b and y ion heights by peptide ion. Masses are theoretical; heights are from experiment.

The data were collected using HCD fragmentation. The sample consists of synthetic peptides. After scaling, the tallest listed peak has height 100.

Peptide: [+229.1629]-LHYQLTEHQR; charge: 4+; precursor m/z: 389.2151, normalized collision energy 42
(175.119; 75) (y1)
(220.622; 17) (y3++)
(240.660; 20) (b2++)
(303.178; 47) (y2)
(322.192; 8) (b3++)
(343.254; 100) (b1)
(386.221; 22) (b4++)
(440.236; 38) (y3)
(480.313; 92) (b2)
(569.279; 14) (y4)
(643.377; 17) (b3)
(670.327; 20) (y5)
(771.435; 6) (b4)
(783.411; 6) (y6)

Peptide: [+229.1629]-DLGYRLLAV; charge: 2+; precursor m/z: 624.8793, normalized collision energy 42
(118.086; 36) (y1)
(189.123; 18) (y2)
(345.197; 70) (b1)
(396.242; 14) (y7++)
(417.737; 84) (b5++)
(452.784; 18) (y8++)
(458.281; 20) (b2)
(474.279; 12) (b6++)
(515.303; 90) (b3)
(530.821; 24) (b7++)
(566.340; 12) (b8++)
(571.393; 6) (y5)
(678.366; 36) (b4)
(734.456; 8) (y6)
(791.477; 20) (y7)
(904.561; 100) (y8)

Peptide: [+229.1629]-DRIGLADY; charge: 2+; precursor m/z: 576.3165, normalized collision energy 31
(182.081; 7) (y1)
(297.108; 7) (y2)
(336.206; 2) (b4++)
(345.197; 4) (b1)
(392.748; 3) (b5++)
(428.266; 7) (b6++)
(485.780; 100) (b7++)
(501.298; 1) (b2)
(807.436; 3) (y7)
(855.525; 1) (b6)
(970.552; 1) (b7)

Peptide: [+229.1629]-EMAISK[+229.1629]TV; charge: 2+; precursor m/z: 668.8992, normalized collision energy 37
(332.216; 6) (y4++)
(359.213; 100) (b1)
(490.253; 60) (b2)
(559.836; 74) (b6++)
(561.290; 91) (b3)
(576.392; 49) (y3)
(610.360; 47) (b7++)
(663.424; 75) (y4)
(674.374; 74) (b4)
(761.406; 48) (b5)
(776.508; 29) (y5)
(847.545; 31) (y6)
(978.586; 34) (y7)

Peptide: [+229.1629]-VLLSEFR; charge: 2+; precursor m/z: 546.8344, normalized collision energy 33
(175.119; 36) (y1)
(322.187; 100) (y2)
(329.239; 25) (b1)
(442.323; 17) (b2)
(538.262; 5) (y4)
(555.407; 20) (b3)
(642.439; 26) (b4)
(651.346; 8) (y5)
(764.430; 26) (y6)
(771.481; 69) (b5)
(918.550; 11) (b6)

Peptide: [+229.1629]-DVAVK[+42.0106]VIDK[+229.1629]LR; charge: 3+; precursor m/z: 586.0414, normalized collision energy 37
(175.119; 34) (y1)
(288.203; 4) (y2)
(323.234; 100) (y3++)
(345.197; 21) (b1)
(380.748; 6) (y4++)
(392.742; 17) (b5++)
(437.290; 5) (y5++)
(442.276; 3) (b6++)
(444.266; 14) (b2)
(486.824; 5) (y6++)
(515.303; 30) (b3)
(571.877; 11) (y7++)
(614.371; 37) (b4)
(621.411; 7) (y8++)
(645.461; 12) (y3)
(656.929; 20) (y9++)
(706.464; 30) (y10++)
(734.961; 19) (b9++)
(760.488; 10) (y4)
(784.477; 32) (b5)
(791.503; 20) (b10++)
(873.572; 12) (y5)
(883.545; 13) (b6)
(972.640; 9) (y6)
(996.629; 4) (b7)
(1111.656; 19) (b8)
(1142.746; 5) (y7)
(1241.814; 3) (y8)

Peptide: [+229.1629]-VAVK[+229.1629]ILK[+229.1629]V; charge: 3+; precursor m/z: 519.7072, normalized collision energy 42
(329.239; 46) (b1)
(400.276; 37) (b2)
(428.805; 27) (b4++)
(475.344; 29) (y2)
(485.347; 24) (b5++)
(499.344; 23) (b3)
(529.889; 13) (y5++)
(541.889; 21) (b6++)
(579.423; 12) (y6++)
(588.428; 29) (y3)
(614.941; 43) (y7++)
(701.512; 100) (y4)
(856.602; 3) (b4)
(969.686; 2) (b5)
(1058.770; 2) (y5)
(1082.770; 1) (b6)
(1228.876; 1) (y7)